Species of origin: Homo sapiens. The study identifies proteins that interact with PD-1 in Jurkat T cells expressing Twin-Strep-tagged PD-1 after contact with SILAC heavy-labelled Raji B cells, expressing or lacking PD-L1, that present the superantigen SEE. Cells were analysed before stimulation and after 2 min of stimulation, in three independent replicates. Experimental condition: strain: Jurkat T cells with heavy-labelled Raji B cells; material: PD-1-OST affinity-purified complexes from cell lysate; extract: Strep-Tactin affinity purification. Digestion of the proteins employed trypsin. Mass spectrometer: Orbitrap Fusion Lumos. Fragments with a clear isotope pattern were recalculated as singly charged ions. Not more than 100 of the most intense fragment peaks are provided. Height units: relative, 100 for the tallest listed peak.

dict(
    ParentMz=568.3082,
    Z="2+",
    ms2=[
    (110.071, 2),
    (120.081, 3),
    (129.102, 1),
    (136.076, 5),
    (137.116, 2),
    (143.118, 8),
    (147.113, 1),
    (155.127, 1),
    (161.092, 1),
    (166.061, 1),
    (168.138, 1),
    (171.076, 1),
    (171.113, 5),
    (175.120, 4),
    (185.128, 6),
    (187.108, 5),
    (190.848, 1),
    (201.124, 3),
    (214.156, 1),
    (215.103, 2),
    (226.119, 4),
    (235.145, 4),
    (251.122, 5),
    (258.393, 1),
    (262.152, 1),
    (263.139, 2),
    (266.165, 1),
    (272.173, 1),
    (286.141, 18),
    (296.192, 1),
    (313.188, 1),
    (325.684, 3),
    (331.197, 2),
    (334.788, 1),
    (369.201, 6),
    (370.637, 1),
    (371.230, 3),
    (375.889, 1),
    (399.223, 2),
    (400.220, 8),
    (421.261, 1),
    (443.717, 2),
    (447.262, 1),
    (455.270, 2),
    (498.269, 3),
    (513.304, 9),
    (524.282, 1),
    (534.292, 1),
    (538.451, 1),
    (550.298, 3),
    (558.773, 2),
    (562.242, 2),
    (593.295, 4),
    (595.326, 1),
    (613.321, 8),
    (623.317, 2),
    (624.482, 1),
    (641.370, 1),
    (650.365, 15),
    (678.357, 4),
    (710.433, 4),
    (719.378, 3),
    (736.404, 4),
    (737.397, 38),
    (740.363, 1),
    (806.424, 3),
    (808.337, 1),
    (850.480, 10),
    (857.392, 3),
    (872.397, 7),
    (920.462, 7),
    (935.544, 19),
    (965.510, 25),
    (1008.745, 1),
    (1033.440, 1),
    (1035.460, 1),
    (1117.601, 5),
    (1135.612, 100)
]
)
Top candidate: GLDISHISQR(+10.01) (0.99)
Modified residues: a heavy SILAC label on R10; Chemical formula: C41[13C]6H80N12[15N]4O16; Precursor mass error: -0.2 ppm; Backbone bonds with an ion: 8 of 9; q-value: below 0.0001; Protein: Nuclear pore complex protein Nup93 (NUP93, Q8N1F7); Organism: Homo sapiens
Fragment matches: p (1135.612); y6 (737.397); y8 (965.510); b3 (286.141); y5 (650.365); y7 (850.480); y4 (513.304); a2 (143.118); y3 (400.220); y1 (185.128); y6(2+) (369.201); b2 (171.113); b7 (736.404); y6-18 (719.378); a4 (371.230); y5(2+) (325.684); b4 (399.223); Imm-H (110.071); b6 (623.317); a6 (595.326); y2 (313.188)